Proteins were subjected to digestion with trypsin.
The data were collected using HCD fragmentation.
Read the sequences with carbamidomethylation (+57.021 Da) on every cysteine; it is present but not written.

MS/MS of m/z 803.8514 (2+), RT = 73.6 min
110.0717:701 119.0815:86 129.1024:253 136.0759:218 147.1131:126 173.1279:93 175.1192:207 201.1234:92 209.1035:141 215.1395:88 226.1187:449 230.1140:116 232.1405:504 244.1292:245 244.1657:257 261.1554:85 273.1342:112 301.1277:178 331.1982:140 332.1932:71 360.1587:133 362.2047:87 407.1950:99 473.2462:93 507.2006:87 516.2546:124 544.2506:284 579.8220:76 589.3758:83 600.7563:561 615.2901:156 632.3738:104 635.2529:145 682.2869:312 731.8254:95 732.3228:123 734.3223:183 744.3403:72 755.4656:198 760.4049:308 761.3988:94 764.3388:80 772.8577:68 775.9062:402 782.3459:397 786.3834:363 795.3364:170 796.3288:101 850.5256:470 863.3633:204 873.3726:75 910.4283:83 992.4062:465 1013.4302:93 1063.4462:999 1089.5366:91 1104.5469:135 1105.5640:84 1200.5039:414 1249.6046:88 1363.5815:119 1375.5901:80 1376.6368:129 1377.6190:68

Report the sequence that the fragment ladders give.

Neutral mass 1605.688 Da (precursor m/z 803.8514, 2+).

y-ion ladder, read starting at the C-terminus, from H2O plus a proton (19.018):
y1 175.1192: +156.1014 = R
y2 232.1405: +57.0213 = G
y4 507.2006: +275.0601 = a gap that could be C(+57.02) + D
y5 635.2529: +128.0523 = Q
y6 734.3223: +99.0694 = V
y7 863.3633: +129.0410 = E
y8 992.4062: +129.0429 = E
y9 1063.4462: +71.0400 = A
y10 1200.5039: +137.0577 = H
y11 1363.5815: +163.0776 = Y
Gap from the last y ion to MH+: 243.11 = a gap that could be D + K, or G + W, or R + S

Reading the b ions from the N-terminus, with a proton (1.007) as the start:
b2 244.1292: +243.1219 = a gap that could be D + K, or R + S
b3 407.1950: +163.0658 = Y
b4 544.2506: +137.0556 = H
b5 615.2901: +71.0395 = A
b6 744.3403: +129.0502 = E
b7 873.3726: +129.0323 = E

Combined: [243.1219]YHAEEVQ[275.0601]GR. These steps give only the mass of each gap.

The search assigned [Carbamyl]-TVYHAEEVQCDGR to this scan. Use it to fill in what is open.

243.1219 Da is [Carbamyl]-TV, whose residues add up to 243.122.
275.0601 Da is C[Carbamidomethyl]D, whose residues add up to 275.058.
Total: 1605.684 Da calculated, 1605.688 Da from the precursor.

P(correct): 0.99
Peak identities: {"175.12": "y1", "232.14": "y2", "507.20": "y4", "635.25": "y5", "734.32": "y6", "863.36": "y7", "992.41": "y8", "1063.45": "y9", "1200.50": "y10", "600.76": "y10++", "1363.58": "y11", "682.29": "y11++", "731.83": "y12++", "244.13": "b2", "407.20": "b3", "544.25": "b4", "615.29": "b5", "744.34": "b6", "873.37": "b7", "226.12": "b2-H2O", "516.25": "a4", "795.34": "precursor-NH3++", "209.10": "internal HA", "273.13": "internal YH-CO", "301.13": "internal YH", "110.07": "immonium H", "136.08": "immonium Y", "732.32": "y12++ 13C"}